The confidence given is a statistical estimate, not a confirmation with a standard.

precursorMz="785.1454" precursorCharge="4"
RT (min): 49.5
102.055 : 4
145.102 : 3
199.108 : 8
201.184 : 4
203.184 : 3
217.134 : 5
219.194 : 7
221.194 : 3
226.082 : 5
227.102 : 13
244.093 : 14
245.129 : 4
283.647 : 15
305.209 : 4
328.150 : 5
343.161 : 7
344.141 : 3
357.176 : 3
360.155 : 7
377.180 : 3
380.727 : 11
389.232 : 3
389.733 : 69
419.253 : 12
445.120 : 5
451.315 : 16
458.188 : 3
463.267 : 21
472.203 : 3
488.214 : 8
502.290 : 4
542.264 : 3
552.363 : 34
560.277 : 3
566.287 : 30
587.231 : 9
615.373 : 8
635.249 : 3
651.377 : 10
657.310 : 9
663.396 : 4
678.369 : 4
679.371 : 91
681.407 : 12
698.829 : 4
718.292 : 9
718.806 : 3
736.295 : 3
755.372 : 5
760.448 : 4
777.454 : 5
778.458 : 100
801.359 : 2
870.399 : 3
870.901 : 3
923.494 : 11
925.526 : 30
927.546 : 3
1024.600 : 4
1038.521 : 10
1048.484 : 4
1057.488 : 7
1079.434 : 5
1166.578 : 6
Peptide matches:
1. [iTRAQ8plex]-NM[Oxidation]IPFDQM[Oxidation]TIDDLNEVFPETK[iTRAQ8plex] - 0.99
Chemical formula: C124[13C]14H217N31[15N]2O45S2 | Theoretical neutral mass: 3136.5558 Da | Error: -1.1 ppm | Protein: ATP synthase peripheral stalk subunit d, mitochondrial (Atp5pd, P31399) | Protein positions: 124-144 | Stretches of unproven order: P4-F5, M8-E15
Labelled peaks: y4+ (778.458); b3+ (679.371); y4++ (389.733); y2+ (552.363); b2+ (566.287); y5+ (925.526); y5++ (463.267); y1+ (451.315); int(DQ) (244.093); int(PE) (227.102); y3+ (681.407); b1+ (419.253); y4-H2O++ (380.727); b5+ (923.494); a3+ (651.377); b6+ (1038.521); int(PFDQ) (488.214); int(PE-CO) (199.108); b3-CH4SO+ (615.373); int(PFD) (360.155); int(DLN) (343.161); b7+ (1166.578); int(PF-CO) (217.134); int(PET) (328.150); imm. E (102.055); y4-H2O+ (760.448); whole tag (305.209); y3-H2O+ (663.396); int(PF) (245.129); y6+ (1024.600); b2-CH4SO+ (502.290); int(LNE) (357.176); int(DDLN) (458.188); int(DLNE) (472.203); int(PFDQM[Oxidation]T) (736.295); int(PFDQM[Oxidation]) (635.249); int(IDD) (344.141)

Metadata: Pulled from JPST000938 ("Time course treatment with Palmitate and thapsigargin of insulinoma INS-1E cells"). The sample is from Rattus rattus. Experimental condition: material: INS-1E insulinoma cells; strain: INS-1E. Protein cleavage by trypsin. Data were collected with HCD fragmentation on LTQ Orbitrap Velos.